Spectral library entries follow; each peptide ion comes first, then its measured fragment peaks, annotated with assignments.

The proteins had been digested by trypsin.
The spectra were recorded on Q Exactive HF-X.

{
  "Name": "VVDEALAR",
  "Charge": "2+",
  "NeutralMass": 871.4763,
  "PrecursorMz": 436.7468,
  "peaks": [[102.055, 120, "immonium E"], [104.053, 98], [110.071, 149], [110.096, 103], [116.070, 125], [120.081, 175], [127.086, 57], [129.102, 351], [130.086, 137], [135.047, 63], [136.075, 238], [143.117, 74], [147.112, 193], [155.081, 227], [155.117, 999], [159.076, 80], [159.112, 83], [171.148, 451, "a2+"], [175.118, 421, "y1+"], [183.149, 101], [185.092, 90], [185.165, 82], [187.070, 57], [199.143, 95, "b2+"], [200.139, 68], [203.101, 106], [203.120, 728], [210.599, 126], [231.115, 85], [244.165, 64], [254.148, 68], [270.107, 101], [276.165, 592], [316.111, 79], [322.173, 544], [360.197, 63], [374.240, 86], [379.691, 404], [384.150, 309], [400.228, 67], [417.255, 160], [430.275, 122, "y4+"], [452.215, 65], [459.266, 94], [469.240, 201], [471.185, 66], [480.207, 119], [483.216, 176], [497.231, 158], [505.234, 129], [546.286, 253], [559.316, 174, "y5+"], [574.291, 117], [604.303, 80], [625.318, 64], [626.310, 70], [643.336, 761], [659.345, 79], [661.323, 522], [674.343, 571, "y6+"], [687.383, 86], [758.374, 148], [773.413, 124, "y7+"], [774.400, 81]]
}
Assignment confidence: 99%

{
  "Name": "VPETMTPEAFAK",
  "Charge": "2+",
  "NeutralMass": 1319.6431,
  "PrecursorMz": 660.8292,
  "peaks": [[100.112, 266], [101.071, 181], [102.055, 271, "immonium E"], [110.071, 694], [116.071, 126], [120.080, 869, "immonium F"], [129.102, 770, "y1-H2O+"], [130.086, 372, "y1-NH3+"], [136.075, 611], [143.117, 130], [147.112, 641, "y1+"], [158.092, 162], [169.132, 588, "a2+"], [171.111, 181], [173.092, 139], [175.118, 728], [183.148, 127], [187.144, 235], [197.127, 564, "b2+"], [199.106, 840], [199.179, 204], [200.138, 339, "y2-H2O+"], [201.123, 153, "y2-NH3+"], [205.097, 148], [215.138, 190], [216.095, 131], [218.149, 384, "y2+"], [227.101, 999], [228.133, 386], [298.138, 145, "int PEA"], [299.170, 145], [310.137, 225, "int PET-H2O"], [326.171, 181, "b3+"], [328.148, 435, "int PET"], [353.151, 129], [365.218, 279, "y3+"], [427.217, 115, "b4+"], [433.195, 141], [436.252, 199, "y4+"], [452.222, 222], [459.194, 114], [516.241, 118, "int PEAFA"], [542.224, 176], [560.236, 213, "int PETMT"], [600.284, 164], [602.289, 439, "y11-H2O++"], [611.289, 419, "y11++"], [616.339, 142], [617.294, 129], [642.348, 116], [663.346, 276], [701.386, 161], [763.396, 676, "y7+"], [764.387, 219], [838.447, 273], [865.383, 182], [894.432, 395, "y8+"], [910.421, 292], [995.477, 998, "y9+"], [1023.503, 225], [1094.540, 241], [1106.507, 188, "y10-H2O+"], [1124.526, 545, "y10+"], [1221.578, 150, "y11+"]]
}
Assignment confidence: 99%

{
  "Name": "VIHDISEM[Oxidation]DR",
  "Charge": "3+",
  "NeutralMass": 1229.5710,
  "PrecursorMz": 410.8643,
  "peaks": [[102.055, 241, "immonium E"], [110.071, 798, "immonium H"], [112.087, 70, "immonium R-NH3"], [120.081, 101], [129.102, 152], [136.075, 88], [147.112, 70], [158.092, 90, "y1-NH3+"], [166.060, 178], [173.128, 316, "int IS-CO"], [175.118, 684, "y1+"], [185.164, 345, "a2+"], [187.094, 69], [189.086, 89], [199.071, 80], [201.122, 120, "int IS"], [209.829, 111], [223.155, 78, "int IH-CO"], [233.125, 173, "b4++"], [234.123, 96], [235.082, 60], [242.610, 124], [251.149, 355, "int IH"], [253.092, 999, "int HD"], [268.115, 60], [273.119, 64, "y2-NH3+"], [275.670, 130], [290.144, 307, "y2+"], [338.182, 68], [346.159, 69], [348.166, 103], [350.217, 213, "b3+"], [366.175, 421, "int IHD"], [373.181, 524, "y3-CH4SO+"], [376.150, 79], [394.169, 67], [435.197, 119], [437.180, 490, "y3+"], [451.265, 104], [453.208, 91, "int HDIS"], [465.244, 802, "b4+"], [468.710, 83], [477.714, 180, "y8-CH4SO++"], [479.255, 72, "int IHDI"], [484.214, 259], [502.223, 428, "y4-CH4SO+"], [507.253, 101], [509.713, 178, "y8++"], [548.212, 109, "y4-H2O+"], [550.334, 86, "a5+"], [553.237, 74], [566.219, 248, "y4+"], [571.244, 114], [578.325, 123, "b5+"], [589.255, 319, "y5-CH4SO+"], [618.361, 82], [619.363, 165], [635.240, 66, "y5-H2O+"], [647.348, 85, "b6-H2O+"], [653.249, 186, "y5+"], [702.337, 118, "y6-CH4SO+"], [799.348, 64], [817.365, 191, "y7-CH4SO+"], [881.369, 111, "y7+"]]
}
Assignment confidence: 99%

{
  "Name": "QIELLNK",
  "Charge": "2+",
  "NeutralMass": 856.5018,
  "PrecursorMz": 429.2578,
  "peaks": [[102.055, 28, "immonium E"], [120.080, 12], [129.065, 32], [129.101, 88, "y1-H2O+"], [130.064, 17], [130.085, 25, "y1-NH3+"], [147.112, 50, "y1+"], [149.044, 133], [167.054, 180], [168.055, 12], [175.118, 16], [196.143, 44], [197.127, 121], [209.090, 13], [210.232, 12], [214.154, 30, "a2+"], [215.136, 15], [224.137, 22, "b2-H2O+"], [225.042, 44], [225.121, 25, "b2-NH3+"], [226.117, 42], [228.133, 11], [243.131, 16], [244.127, 23, "y2-NH3+"], [261.154, 69, "y2+"], [324.985, 26], [341.015, 155], [342.995, 38], [353.180, 32, "b3-H2O+"], [354.161, 17, "b3-NH3+"], [359.026, 999], [374.237, 38, "y3+"], [420.250, 31, "p-H2O++"], [466.264, 46, "b4-H2O+"], [487.322, 29, "y4+"], [579.349, 15, "b5-H2O+"], [598.354, 16, "y5-H2O+"], [616.363, 35, "y5+"]]
}
Assignment confidence: 98%

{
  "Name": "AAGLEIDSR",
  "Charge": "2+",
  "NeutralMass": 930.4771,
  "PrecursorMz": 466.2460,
  "peaks": [[101.071, 48], [110.071, 69], [115.086, 252, "a2+"], [120.080, 48], [127.086, 124], [129.065, 44], [129.102, 253], [130.086, 63], [136.075, 93], [143.081, 196, "b2+"], [143.117, 999], [147.112, 131], [155.080, 137], [171.112, 277], [173.127, 429], [175.118, 116, "y1+"], [183.148, 47], [185.164, 95], [199.179, 57], [200.102, 186, "b3+"], [201.122, 279], [209.770, 65], [214.117, 52], [215.138, 49], [216.134, 45], [228.132, 52], [248.159, 129], [261.122, 65], [262.149, 525, "y2+"], [269.103, 60], [285.190, 75], [312.165, 43], [318.143, 147], [347.229, 186], [353.708, 184], [360.190, 62], [363.022, 51], [377.176, 97, "y3+"], [389.215, 164], [404.222, 110], [417.211, 171], [436.745, 46], [446.294, 115], [488.285, 99], [490.257, 172, "y4+"], [516.278, 93], [517.305, 82], [577.314, 60], [601.287, 54, "y5-H2O+"], [609.358, 197], [619.301, 390, "y5+"], [631.350, 91], [664.375, 82], [692.342, 100], [704.350, 68], [706.409, 69], [716.388, 40], [718.373, 43], [730.417, 74], [732.384, 56, "y6+"], [745.410, 39], [763.431, 457], [789.406, 343, "y7+"], [805.425, 47]]
}
Assignment confidence: 99%